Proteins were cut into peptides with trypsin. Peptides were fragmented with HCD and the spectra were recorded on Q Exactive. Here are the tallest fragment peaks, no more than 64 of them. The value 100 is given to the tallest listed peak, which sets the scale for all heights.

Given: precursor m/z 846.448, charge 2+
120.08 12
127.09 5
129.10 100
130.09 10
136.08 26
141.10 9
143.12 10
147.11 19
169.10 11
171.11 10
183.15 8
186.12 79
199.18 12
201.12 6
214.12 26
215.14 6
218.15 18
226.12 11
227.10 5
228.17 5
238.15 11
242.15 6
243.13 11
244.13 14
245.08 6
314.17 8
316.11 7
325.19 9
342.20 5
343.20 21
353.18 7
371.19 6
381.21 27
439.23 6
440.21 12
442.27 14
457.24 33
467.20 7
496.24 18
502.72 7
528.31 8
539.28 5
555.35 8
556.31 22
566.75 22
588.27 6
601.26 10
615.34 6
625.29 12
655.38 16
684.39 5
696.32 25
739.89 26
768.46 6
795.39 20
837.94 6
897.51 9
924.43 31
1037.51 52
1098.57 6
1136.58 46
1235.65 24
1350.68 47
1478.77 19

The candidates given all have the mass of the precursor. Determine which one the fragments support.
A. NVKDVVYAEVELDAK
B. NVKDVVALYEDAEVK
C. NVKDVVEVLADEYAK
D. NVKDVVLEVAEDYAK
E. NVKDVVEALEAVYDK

Best fit: D

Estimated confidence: firm, 99%
Interpreted peaks: {"147.11": "y1", "218.15": "y2", "381.21": "y3", "496.24": "y4", "625.29": "y5", "696.32": "y6", "795.39": "y7", "924.43": "y8", "1037.51": "y9", "1136.58": "y10", "1235.65": "y11", "1350.68": "y12", "1478.77": "y13", "739.89": "y13++", "214.12": "b2", "457.24": "b4", "556.31": "b5", "655.38": "b6", "768.46": "b7", "897.51": "b8", "129.10": "y1-H2O", "130.09": "y1-NH3", "201.12": "y2-NH3", "325.19": "b3-NH3", "439.23": "b4-H2O", "440.21": "b4-NH3", "539.28": "b5-NH3", "186.12": "a2", "528.31": "a5", "837.94": "precursor-NH3++", "143.12": "int. VA-CO", "171.11": "int. VA", "215.14": "int. LE-CO", "228.17": "int. VK", "243.13": "int. LE", "244.13": "int. KD", "245.08": "int. ED", "314.17": "int. DVV", "316.11": "int. AED", "342.20": "int. VLE", "343.20": "int. VKD", "442.27": "int. VKDV", "136.08": "Imm-Y"}